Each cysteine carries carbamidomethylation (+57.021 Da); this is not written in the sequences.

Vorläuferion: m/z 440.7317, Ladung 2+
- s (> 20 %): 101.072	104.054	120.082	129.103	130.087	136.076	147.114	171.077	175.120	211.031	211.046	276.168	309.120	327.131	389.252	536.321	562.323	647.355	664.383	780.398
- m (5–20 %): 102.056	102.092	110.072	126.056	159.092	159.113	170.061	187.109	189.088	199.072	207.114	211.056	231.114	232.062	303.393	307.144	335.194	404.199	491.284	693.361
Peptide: ESQFITR (99%)
Monoisotopic mass: 879.4450 Da; Mass error: +4.3 ppm; Matched intensity: 45%; Bond coverage: 5 of 6; Observed mass: 879.449 Da; Order not shown by the fragments: E1-S2
Annotated peaks: 101.072 (imm(Q)), 102.056 (a1), 120.082 (imm(F)), 175.120 (y1), 189.088 (a2), 199.072 (b2-H2O), 276.168 (y2), 327.131 (b3-H2O), 389.252 (y3), 536.321 (y4), 647.355 (y5-NH3), 664.383 (y5)

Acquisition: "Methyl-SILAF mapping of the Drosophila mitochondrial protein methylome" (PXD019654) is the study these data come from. The sample analysed here came from Drosophila melanogaster. The digest was prepared with trypsin. The experiment used HCD for fragmentation.